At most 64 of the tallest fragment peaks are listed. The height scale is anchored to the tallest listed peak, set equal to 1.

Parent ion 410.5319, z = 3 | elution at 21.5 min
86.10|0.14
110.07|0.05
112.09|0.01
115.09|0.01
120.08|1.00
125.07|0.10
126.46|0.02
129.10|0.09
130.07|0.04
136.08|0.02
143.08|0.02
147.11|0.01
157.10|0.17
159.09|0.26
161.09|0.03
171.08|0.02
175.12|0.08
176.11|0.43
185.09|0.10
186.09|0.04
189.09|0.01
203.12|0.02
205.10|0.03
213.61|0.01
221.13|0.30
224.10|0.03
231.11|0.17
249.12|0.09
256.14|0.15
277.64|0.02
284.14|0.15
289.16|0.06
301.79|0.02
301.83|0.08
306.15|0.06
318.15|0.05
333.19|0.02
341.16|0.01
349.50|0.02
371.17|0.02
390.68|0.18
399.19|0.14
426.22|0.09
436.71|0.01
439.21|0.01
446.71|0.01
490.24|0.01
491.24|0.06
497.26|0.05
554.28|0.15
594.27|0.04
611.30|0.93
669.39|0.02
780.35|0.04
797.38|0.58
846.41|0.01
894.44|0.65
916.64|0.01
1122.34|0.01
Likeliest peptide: FTSPWGGAHNR [99%]
Chemical formula: C55H76N18O15
Intensity explained: 82%
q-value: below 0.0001
Termini: one end was not made by the enzyme
Assignments: 110.07 (imm(H)) | 112.09 (imm(R-17)) | 120.08 (imm(F)) | 157.10 (int SP-28) | 159.09 (imm(W)) | 161.09 (int TS-28) | 171.08 (int TS-18) | 175.12 (y1) | 185.09 (int SP) | 189.09 (int TS) | 213.61 (y3^2+) | 221.13 (a2) | 231.11 (b2-18) | 249.12 (b2) | 256.14 (int PW-28) | 277.64 (y5^2+) | 284.14 (int PW) | 289.16 (y2) | 306.15 (y6^2+) | 318.15 (b3-18) | 341.16 (int PWG) | 371.17 (int SPW) | 390.68 (y7-17^2+) | 399.19 (y7^2+) | 426.22 (y3) | 439.21 (y8-17^2+) | 491.24 (y9^2+) | 497.26 (y4) | 554.28 (y5) | 594.27 (y6-17) | 611.30 (y6) | 780.35 (y7-17) | 797.38 (y7) | 894.44 (y8)

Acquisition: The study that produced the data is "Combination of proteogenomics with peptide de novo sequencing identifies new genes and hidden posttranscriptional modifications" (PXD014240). Species sampled: Sordaria macrospora. Proteogenomics study refining the genome annotation of the model fungus Sordaria macrospora by combining database searches, six-frame translation and de novo peptide sequencing. Wild-type mycelium was grown in different media (BMM, CM, SWG) and for different times (2 to 7 days) to cover developmental and physiological states, including detection of A-to-I RNA editing events. Sample details: strain: R19027 (wild type); genotype: wild type; genome: PRJNA391581; material: mycelium; time: 7 days; medium: BMM liquid medium; method: trypsin digestion, pH 8. Digestion enzyme: trypsin.